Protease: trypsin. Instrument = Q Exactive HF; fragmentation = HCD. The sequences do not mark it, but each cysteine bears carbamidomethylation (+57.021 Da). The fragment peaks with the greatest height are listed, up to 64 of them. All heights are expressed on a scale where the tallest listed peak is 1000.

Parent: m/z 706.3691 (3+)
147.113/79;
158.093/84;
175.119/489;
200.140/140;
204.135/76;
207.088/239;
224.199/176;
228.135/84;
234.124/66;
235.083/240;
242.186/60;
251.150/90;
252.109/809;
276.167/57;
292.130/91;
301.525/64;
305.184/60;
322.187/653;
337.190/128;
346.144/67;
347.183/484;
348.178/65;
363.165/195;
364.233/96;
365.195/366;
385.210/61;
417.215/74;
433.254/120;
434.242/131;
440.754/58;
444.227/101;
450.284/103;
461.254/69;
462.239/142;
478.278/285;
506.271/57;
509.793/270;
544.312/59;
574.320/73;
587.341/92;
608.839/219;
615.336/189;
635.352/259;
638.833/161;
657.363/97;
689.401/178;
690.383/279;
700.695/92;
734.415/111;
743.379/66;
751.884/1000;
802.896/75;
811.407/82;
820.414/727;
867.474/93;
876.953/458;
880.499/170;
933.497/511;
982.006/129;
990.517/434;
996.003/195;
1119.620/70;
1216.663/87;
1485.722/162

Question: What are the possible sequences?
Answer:
#1 HNLLHPEEEQRVPYVTR, probability 99%

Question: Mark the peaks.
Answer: y1-NH3 = 158.093; y1 = 175.119; int. NL-CO = 200.140; int. NL = 228.135; b2-NH3 = 235.083; int. LH = 251.150; b2 = 252.109; y2 = 276.167; b3-H2O = 347.183; int. LLH = 364.233; b3 = 365.195; a4 = 450.284; b4-NH3 = 461.254; b4 = 478.278; y8 2+ = 509.793; y9 2+ = 574.320; a5 = 587.341; b5 = 615.336; y5 = 635.352; y10 2+ = 638.833; parent-NH3 3+ = 700.695; y6 = 734.415; y12 2+ = 751.884; y13-H2O 2+ = 811.407; y13 2+ = 820.414; y14 2+ = 876.953; y15 2+ = 933.497; y16-NH3 2+ = 982.006; y16 2+ = 990.517; y12-NH3 = 1485.722

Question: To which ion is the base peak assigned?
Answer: That peak, m/z 751.884, is y12 2+: the last 12 residues (PEEEQRVPYVTR), charge 2+.

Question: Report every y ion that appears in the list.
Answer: y1, y2, y5, y6, y8, y9, y10, y12, y13, y14, y15 and y16.

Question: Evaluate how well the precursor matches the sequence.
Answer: Error in ppm: +1.9 (calculated m/z 706.3677).